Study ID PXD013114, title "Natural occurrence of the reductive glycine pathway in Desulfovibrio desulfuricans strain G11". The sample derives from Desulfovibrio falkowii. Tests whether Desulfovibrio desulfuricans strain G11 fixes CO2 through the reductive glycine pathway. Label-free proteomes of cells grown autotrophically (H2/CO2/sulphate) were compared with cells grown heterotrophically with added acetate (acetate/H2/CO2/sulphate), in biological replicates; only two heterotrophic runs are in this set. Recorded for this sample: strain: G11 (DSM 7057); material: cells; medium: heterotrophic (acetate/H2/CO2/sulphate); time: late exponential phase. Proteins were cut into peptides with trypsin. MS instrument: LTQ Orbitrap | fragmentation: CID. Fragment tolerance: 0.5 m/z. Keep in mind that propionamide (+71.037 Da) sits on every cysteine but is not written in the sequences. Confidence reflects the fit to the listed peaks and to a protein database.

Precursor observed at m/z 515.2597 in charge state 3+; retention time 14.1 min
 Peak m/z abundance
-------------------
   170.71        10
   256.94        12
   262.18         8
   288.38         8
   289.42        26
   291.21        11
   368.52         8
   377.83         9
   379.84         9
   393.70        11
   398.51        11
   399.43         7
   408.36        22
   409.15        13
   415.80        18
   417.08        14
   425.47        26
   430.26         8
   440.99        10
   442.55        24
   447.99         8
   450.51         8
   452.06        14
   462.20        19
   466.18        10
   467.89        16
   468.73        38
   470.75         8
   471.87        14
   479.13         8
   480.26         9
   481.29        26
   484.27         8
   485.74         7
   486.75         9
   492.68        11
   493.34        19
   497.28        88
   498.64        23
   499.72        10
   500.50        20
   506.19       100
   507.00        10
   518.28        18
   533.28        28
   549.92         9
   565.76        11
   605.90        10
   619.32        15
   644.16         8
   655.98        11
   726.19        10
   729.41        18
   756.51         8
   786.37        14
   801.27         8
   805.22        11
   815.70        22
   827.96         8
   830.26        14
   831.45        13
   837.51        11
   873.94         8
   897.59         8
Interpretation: KIEETQGPGAADTAR
Chance of being right: 99%
Runners-up: -
Modifications: none
Chemical formula: C63H106N20O25
Calculated mass: 1542.7638 Da
Precursor mass error: -4.2 ppm
Share of listed intensity explained: 34%
Backbone bonds with an ion: 6 of 14
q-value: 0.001
Protein: 4Fe-4S dicluster domain-containing protein (Defa_01510, A0ABQ0E4K4)
Fragment annotation: {"y8^2": 379.84, "b7^2": 393.70, "y9^2": 408.36, "b8^2": 442.55, "y4": 462.20, "b9^2": 470.75, "b10-H2O^2": 497.28, "b10^2": 506.19, "y5": 533.28, "b6": 729.41, "b7": 786.37}